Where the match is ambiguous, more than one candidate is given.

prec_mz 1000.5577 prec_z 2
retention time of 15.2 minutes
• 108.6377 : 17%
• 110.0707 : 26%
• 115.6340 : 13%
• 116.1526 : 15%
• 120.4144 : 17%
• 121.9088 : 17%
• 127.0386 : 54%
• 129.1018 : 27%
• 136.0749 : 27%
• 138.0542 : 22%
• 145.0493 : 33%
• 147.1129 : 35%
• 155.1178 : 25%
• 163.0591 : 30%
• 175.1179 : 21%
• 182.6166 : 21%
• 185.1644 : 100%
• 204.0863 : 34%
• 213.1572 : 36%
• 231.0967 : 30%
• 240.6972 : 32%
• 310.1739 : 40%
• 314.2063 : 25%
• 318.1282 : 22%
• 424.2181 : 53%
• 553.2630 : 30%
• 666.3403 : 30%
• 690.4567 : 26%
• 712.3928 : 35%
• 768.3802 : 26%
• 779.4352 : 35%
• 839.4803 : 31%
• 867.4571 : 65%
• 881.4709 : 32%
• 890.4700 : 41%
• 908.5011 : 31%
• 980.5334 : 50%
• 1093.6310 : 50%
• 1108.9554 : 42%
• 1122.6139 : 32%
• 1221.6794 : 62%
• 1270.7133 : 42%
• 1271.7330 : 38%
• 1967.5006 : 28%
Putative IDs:
  VITESTVHLIQLLENYK (0.99)
Modified residues: none; Molecular formula: C91H150N22O28; Error: +0.9 ppm; Observed mass: 1999.101 Da
What each peak is: 147.1129 is y1 +K; 310.1739 is y2 +Y; 424.2181 is y3 +N; 553.2630 is y4 +E; 666.3403 is y5 +L; 779.4352 is y6 +L; 1270.7133 is y10; 213.1572 is b2 +VI; 314.2063 is b3 +T; 867.4571 is b8; 980.5334 is b9 +L; 1093.6310 is b10 +I; 1221.6794 is b11 +Q; 129.1018 is y1-H2O; 890.4700 is y7-NH3; 712.3928 is b7-H2O; 185.1644 is a2; 231.0967 is int. TE; 318.1282 is int. TES; 110.0707 is H immonium; 136.0749 is Y immonium

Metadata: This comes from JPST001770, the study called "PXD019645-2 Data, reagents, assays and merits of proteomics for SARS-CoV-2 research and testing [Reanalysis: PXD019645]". Proteolysis: trypsin. Measured on Orbitrap Fusion Lumos.